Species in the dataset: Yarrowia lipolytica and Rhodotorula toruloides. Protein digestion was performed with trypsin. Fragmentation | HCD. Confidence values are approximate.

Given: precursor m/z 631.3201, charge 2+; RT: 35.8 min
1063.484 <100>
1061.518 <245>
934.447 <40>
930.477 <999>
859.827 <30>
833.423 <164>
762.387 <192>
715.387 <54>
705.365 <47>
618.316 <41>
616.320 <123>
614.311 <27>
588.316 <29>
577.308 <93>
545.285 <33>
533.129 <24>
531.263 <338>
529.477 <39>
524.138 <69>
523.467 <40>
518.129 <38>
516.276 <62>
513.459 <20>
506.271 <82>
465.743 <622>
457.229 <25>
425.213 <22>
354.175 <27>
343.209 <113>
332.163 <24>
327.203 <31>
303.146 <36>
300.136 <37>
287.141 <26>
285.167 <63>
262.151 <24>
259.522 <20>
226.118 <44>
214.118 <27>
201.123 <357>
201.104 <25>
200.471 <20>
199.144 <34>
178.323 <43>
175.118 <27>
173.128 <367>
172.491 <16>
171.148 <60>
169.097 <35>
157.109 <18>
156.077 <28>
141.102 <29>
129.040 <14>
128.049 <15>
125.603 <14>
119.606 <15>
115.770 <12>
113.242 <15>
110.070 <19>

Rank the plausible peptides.
  TVMPAGQAYPAR [99%]

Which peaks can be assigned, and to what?
175.118 = y1 | 343.209 = y3 | 506.271 = y4 | 577.308 = y5 | 705.365 = y6 | 762.387 = y7 | 833.423 = y8 | 930.477 = y9 | 465.743 = y9 2+ | 1061.518 = y10 | 531.263 = y10 2+ | 201.123 = b2 | 332.163 = b3 | 157.109 = y1-H2O | 457.229 = y9-NH3 2+ | 173.128 = a2 | 141.102 = PA-CO internal | 169.097 = PA internal | 226.118 = PAG internal | 300.136 = MPA internal | 354.175 = PAGQ internal | 425.213 = PAGQA internal

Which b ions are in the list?
b2 and b3.

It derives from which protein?
Proteolipid membrane potential modulator-domain containing protein (AAT19DRAFT_9498, A0A2T0A2C3, Rhodotorula toruloides), residues 68 to 79 (shared; other genes: 1).